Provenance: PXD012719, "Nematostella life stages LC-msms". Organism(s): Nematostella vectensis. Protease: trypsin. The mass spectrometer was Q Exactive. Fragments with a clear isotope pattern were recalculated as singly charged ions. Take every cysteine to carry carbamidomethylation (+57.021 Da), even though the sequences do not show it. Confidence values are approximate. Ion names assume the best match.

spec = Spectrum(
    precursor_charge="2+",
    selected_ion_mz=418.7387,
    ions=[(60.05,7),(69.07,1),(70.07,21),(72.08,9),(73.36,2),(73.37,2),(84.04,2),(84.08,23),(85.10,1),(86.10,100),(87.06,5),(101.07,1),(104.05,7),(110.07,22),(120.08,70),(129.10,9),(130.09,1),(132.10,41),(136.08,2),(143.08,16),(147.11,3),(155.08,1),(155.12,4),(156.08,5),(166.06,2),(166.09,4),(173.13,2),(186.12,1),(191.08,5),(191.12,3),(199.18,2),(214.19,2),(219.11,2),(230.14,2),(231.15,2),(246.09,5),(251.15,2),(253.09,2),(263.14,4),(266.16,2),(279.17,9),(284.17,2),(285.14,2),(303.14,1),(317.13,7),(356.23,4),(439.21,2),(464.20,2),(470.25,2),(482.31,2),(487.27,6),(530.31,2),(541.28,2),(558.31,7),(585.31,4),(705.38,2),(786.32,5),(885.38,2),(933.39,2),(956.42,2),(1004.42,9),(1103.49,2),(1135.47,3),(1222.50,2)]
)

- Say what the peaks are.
  y1 +L at 132.10 | y2 +F at 279.17 | b3 +KIN at 356.23 | b4 +M at 487.27 | b5 +A at 558.31 | b6 +F at 705.38 | b4-NH3 at 470.25 | b5-NH3 at 541.28 | a2 at 214.19 | a5 at 530.31 | internal-AF-CO at 191.12 | internal-AF at 219.11 | internal-NM at 246.09 | internal-NMA at 317.13 | internal-NMAF at 464.20 | imm(K-NH3) at 84.08 | imm(L/I) at 86.10 | imm(N) at 87.06 | imm(M) at 104.05 | imm(F) at 120.08

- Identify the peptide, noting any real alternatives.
  KINMAFL
Probability: 85%